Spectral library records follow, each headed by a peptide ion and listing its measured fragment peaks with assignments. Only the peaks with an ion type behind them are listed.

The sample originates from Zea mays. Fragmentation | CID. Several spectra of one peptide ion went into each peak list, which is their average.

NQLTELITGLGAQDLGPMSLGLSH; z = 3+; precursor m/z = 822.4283
- 413.21|26 "y4+"
- 421.21|23 "y8++"
- 457.24|22 "b4+"
- 526.29|11 "y5+"
- 568.26|17 "b5-H2O+"
- 586.28|27 "b5+"
- 613.32|18 "y6+"
- 627.80|19 "y12++"
- 699.36|47 "b6+"
- 776.88|25 "y16++"
- 794.43|11 "b7-H2O+"
- 812.44|61 "b7+"
- 827.41|30 "y17++"
- 841.41|79 "y8+"
- 883.94|12 "y18++"
- 898.43|100 "y9+"
- 913.49|28 "b8+"
- 952.50|11 "b9-H2O+"
- 953.48|15 "b9-NH3+"
- 1011.52|22 "y10+"
- 1126.54|34 "y11+"
- 1211.64|11 "b12+"
Estimated confidence: 99%

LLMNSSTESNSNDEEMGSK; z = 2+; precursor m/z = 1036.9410
- 234.14|14 "y2+"
- 291.16|36 "y3+"
- 422.20|15 "y4+"
- 541.27|11 "b5-H2O+"
- 551.24|39 "y5+"
- 559.28|15 "b5+"
- 599.24|9 "y11++"
- 628.29|12 "b6-H2O+"
- 680.28|17 "y6+"
- 729.35|22 "b7-H2O+"
- 749.29|14 "y14-NH3++"
- 795.32|8 "y7+"
- 848.41|13 "a8+"
- 858.30|12 "y16++"
- 859.37|9 "b8-NH3+"
- 876.39|41 "b8+"
- 909.34|28 "y8+"
- 914.84|13 "y17-H2O++"
- 915.32|15 "y17-NH3++"
- 923.84|25 "y17++"
- 946.40|13 "b9-NH3+"
- 947.42|8 "b9-NH3+ 13C"
- 996.37|27 "y9+"
- 1027.93|35 "prec-H2O++"
- 1028.41|100 "prec-NH3++"
- 1110.41|11 "y10+"
- 1164.51|9 "b11+"
- 1197.45|59 "y11+"
- 1427.53|9 "y13+"
Estimated confidence: 99%

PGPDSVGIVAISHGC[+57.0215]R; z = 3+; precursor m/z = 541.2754
- 357.13|12 "int GPDS"
- 367.15|10 "b4+"
- 392.16|9 "y3+"
- 399.18|9 "int PDSV"
- 400.69|7 "y7++"
- 450.22|8 "y8++"
- 512.20|10 "y4-NH3+"
- 529.22|24 "y4+"
- 535.28|27 "y10++"
- 569.29|8 "int PDSVGI"
- 584.81|11 "y11++"
- 592.27|7 "b7-H2O+"
- 599.23|9 "y5-NH3+"
- 610.27|36 "b7+"
- 616.26|40 "y5+"
- 695.37|13 "a8+"
- 715.33|7 "b15-H2O++"
- 723.36|57 "b8+"
- 729.34|34 "y6+"
- 734.35|10 "y14++"
- 753.86|7 "y15-H2O++"
- 762.87|25 "y15++"
- 800.37|100 "y7+"
- 822.43|46 "b9+"
- 865.46|16 "a10+"
- 893.46|33 "b10+"
- 899.44|50 "y8+"
- 1069.55|33 "y10+"
Estimated confidence: 99%

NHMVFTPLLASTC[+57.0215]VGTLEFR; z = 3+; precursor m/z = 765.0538
- 252.10|19 "b2+"
- 357.15|30 "b6-NH3++"
- 414.19|34 "b7++"
- 451.22|14 "y3+"
- 470.73|20 "b8++"
- 527.27|30 "b9++"
- 562.79|15 "b10++"
- 564.32|18 "y4+"
- 597.80|13 "b11-NH3++"
- 712.32|31 "b6-H2O+"
- 722.37|100 "y6+"
- 723.37|25 "y6+ 13C"
- 730.33|15 "b6+"
- 782.41|42 "y14++"
- 821.43|25 "y7+"
- 940.45|80 "b8+"
- 977.45|39 "b18-H2O++"
- 981.46|36 "y8+"
- 982.48|23 "y8+ 13C"
- 1053.55|21 "b9+"
- 1064.51|28 "y9-H2O+"
- 1169.53|14 "y10+"
Estimated confidence: 99%

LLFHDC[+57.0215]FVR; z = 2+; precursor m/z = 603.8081
- 199.18|8 "a2+"
- 227.17|7 "b2+"
- 253.09|3 "int HD"
- 257.13|5 "int FH-CO"
- 285.13|9 "int FH"
- 400.15|5 "int FHD"
- 417.18|50 "y6++"
- 421.25|5 "y3+"
- 483.30|6 "a4+"
- 490.72|72 "y7++"
- 511.29|6 "b4+"
- 547.26|29 "y8++"
- 581.28|40 "y4+"
- 594.79|3 "prec-H2O++"
- 626.32|7 "b5+"
- 679.27|5 "y5-NH3+"
- 696.30|100 "y5+"
- 786.35|4 "b6+"
- 816.33|6 "y6-NH3+"
- 833.36|86 "y6+"
- 905.42|2 "a7+"
- 933.41|5 "b7+"
- 963.40|6 "y7-NH3+"
- 980.43|91 "y7+"
- 1032.48|3 "b8+"
- 1093.51|7 "y8+"
Estimated confidence: 99%

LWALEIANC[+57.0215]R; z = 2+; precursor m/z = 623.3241
- 258.12|3 "int WA"
- 272.17|16 "a2+"
- 300.17|24 "b2+"
- 335.14|2 "y2+"
- 371.20|25 "b3+"
- 432.16|3 "y3-NH3+"
- 449.19|9 "y3+"
- 456.29|3 "a4+"
- 484.28|5 "b4+"
- 500.24|6 "int WALE"
- 503.19|2 "y4-NH3+"
- 520.22|30 "y4+"
- 558.26|3 "y9-NH3++"
- 566.77|5 "y9++"
- 585.33|3 "a5+"
- 613.33|9 "b5+"
- 616.28|4 "y5-NH3+"
- 633.30|44 "y5+"
- 698.41|2 "a6+"
- 726.41|3 "b6+"
- 744.33|4 "y6-H2O+"
- 745.33|3 "y6-H2O+ 13C"
- 762.35|64 "y6+"
- 875.43|55 "y7+"
- 928.46|3 "y8-H2O+"
- 946.46|100 "y8+"
- 1132.54|6 "y9+"
Estimated confidence: 99%